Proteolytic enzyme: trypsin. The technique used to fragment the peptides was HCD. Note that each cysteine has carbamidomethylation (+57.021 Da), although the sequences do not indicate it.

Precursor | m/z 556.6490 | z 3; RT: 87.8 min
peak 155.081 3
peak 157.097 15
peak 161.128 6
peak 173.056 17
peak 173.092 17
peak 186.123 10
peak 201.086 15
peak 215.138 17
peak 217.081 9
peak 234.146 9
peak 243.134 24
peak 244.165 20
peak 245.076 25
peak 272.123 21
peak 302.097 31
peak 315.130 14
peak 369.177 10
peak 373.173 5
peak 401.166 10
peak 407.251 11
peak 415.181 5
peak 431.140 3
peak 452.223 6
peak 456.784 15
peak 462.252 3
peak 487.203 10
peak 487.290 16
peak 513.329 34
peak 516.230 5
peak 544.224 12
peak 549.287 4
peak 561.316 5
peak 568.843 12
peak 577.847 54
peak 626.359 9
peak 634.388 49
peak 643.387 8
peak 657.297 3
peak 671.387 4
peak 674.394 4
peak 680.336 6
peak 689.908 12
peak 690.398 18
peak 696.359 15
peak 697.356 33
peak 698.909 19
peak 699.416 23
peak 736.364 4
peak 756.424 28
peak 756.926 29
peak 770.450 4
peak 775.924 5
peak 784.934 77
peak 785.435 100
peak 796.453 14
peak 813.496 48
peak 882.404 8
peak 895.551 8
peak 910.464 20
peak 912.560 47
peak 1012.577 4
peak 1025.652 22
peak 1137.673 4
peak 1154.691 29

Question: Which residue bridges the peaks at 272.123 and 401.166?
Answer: The gap equals 129.043 and corresponds to glutamate (E), which has a residue mass of 129.043.

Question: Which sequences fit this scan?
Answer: VGDEIEIIGIRPTQK (confidence 0.99)

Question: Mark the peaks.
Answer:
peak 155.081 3 ?
peak 157.097 15 b2
peak 161.128 6 ?
peak 173.056 17 int(GD)
peak 173.092 17 ?
peak 186.123 10 ?
peak 201.086 15 ?
peak 215.138 17 int(EI-CO)
peak 217.081 9 int(DE-CO)
peak 234.146 9 ?
peak 243.134 24 int(EI)
peak 244.165 20 ?
peak 245.076 25 int(DE)
peak 272.123 21 b3
peak 302.097 31 int(GDE)
peak 315.130 14 ?
peak 369.177 10 ?
peak 373.173 5 a4
peak 401.166 10 b4
peak 407.251 11 ?
peak 415.181 5 int(GDEI)
peak 431.140 3 ?
peak 452.223 6 ?
peak 456.784 15 y8 2+
peak 462.252 3 ?
peak 487.203 10 int(DEIE)
peak 487.290 16 ?
peak 513.329 34 y9 2+
peak 516.230 5 ?
peak 544.224 12 ?
peak 549.287 4 ?
peak 561.316 5 ?
peak 568.843 12 y10-H2O 2+
peak 577.847 54 y10 2+
peak 626.359 9 ?
peak 634.388 49 y11 2+
peak 643.387 8 ?
peak 657.297 3 ?
peak 671.387 4 ?
peak 674.394 4 ?
peak 680.336 6 ?
peak 689.908 12 y12-H2O 2+
peak 690.398 18 y12-NH3 2+
peak 696.359 15 ?
peak 697.356 33 ?
peak 698.909 19 y12 2+
peak 699.416 23 y12 2+ isotope
peak 736.364 4 ?
peak 756.424 28 y13 2+
peak 756.926 29 y13 2+ isotope
peak 770.450 4 ?
peak 775.924 5 y14-H2O 2+
peak 784.934 77 y14 2+
peak 785.435 100 y14 2+ isotope
peak 796.453 14 ?
peak 813.496 48 ?
peak 882.404 8 ?
peak 895.551 8 ?
peak 910.464 20 ?
peak 912.560 47 y8
peak 1012.577 4 ?
peak 1025.652 22 y9
peak 1137.673 4 ?
peak 1154.691 29 y10

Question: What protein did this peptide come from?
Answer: Elongation factor Tu (tuf, A0A150WGC6, Bdellovibrio bacteriovorus), residues 241 to 255.

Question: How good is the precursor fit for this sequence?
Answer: The m/z calculates to 556.6491, so the error is -0.1 ppm.

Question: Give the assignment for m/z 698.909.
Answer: Assignment for m/z 698.909: y12 2+, i.e. the last 12 residues (EIEIIGIRPTQK), charge 2+.